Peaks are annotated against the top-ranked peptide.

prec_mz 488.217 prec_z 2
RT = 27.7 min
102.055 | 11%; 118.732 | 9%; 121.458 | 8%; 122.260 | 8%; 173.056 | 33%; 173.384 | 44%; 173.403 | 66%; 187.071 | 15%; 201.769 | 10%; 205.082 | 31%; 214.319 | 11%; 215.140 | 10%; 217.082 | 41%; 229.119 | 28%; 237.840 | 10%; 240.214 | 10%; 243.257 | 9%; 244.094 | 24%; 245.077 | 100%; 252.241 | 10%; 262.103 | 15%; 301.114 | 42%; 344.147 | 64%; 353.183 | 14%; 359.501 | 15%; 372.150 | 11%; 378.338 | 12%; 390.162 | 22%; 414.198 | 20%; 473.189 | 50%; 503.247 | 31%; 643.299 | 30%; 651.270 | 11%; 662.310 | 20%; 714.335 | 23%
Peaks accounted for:
- y2, 205.08
- y3, 262.10
- y5, 390.16
- y6, 503.25
- b2, 245.08
- b3, 344.15
- b4, 473.19
- b6, 643.30
- b7, 714.34
- y2-H2O, 187.07
- y3-H2O, 244.09
- y5-H2O, 372.15
- a2, 217.08
- int. GD, 173.06
- int. EV, 229.12
- int. GAGD, 301.11
- immonium E, 102.06
Candidate: DEVELGAGDA
Probability: 99%
Mods: none; Matched intensity: 66%; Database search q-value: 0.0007; Source protein: NADH-quinone oxidoreductase subunit N (nuoN, A0A0D8FXH9); Protein positions: 454-463; Protein's organism: Ferrimicrobium acidiphilum; Termini: one end was not made by the enzyme

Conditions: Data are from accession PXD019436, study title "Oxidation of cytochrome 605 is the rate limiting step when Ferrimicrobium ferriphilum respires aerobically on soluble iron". Organism(s): Ferrimicrobium acidiphilum DSM 19497. Experimental condition: run type: fraction series; strain: DSM 19497; material: cells; fraction: basic reverse phase fraction 05. Peptides were generated by digestion with trypsin. Instrument = Orbitrap Fusion; fragmentation = HCD.